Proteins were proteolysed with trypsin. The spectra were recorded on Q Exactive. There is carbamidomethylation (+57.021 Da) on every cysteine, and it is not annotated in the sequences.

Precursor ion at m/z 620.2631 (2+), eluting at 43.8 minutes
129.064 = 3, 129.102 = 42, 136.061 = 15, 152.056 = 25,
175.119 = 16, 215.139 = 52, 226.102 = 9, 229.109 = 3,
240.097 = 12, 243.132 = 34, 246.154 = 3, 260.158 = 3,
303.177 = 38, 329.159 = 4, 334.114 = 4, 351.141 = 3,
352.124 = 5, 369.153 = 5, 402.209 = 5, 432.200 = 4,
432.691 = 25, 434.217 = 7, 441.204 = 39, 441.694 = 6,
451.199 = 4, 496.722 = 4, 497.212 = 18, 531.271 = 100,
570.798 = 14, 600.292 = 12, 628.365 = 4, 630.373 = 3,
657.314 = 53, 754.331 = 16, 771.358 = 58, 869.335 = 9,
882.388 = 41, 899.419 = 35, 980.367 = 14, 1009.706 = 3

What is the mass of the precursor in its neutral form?
The neutral mass is 1238.512 Da, from (m/z − 1.00728) × 2.

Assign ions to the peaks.
129.064 internal-GA, 175.119 y1, 215.139 a2, 243.132 b2, 246.154 y2, 303.177 y3, 329.159 y7-H3PO4++, 434.217 y4, 531.271 y5, 600.292 y6-H3PO4, 657.314 y7-H3PO4, 771.358 y8-H3PO4, 869.335 y8, 899.419 y9-H3PO4, 980.367 y9-NH3

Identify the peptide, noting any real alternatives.
LEQNGS[Phospho]PMGAR (high, 99%)

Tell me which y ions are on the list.
y1, y2, y3, y4, y5 and y8.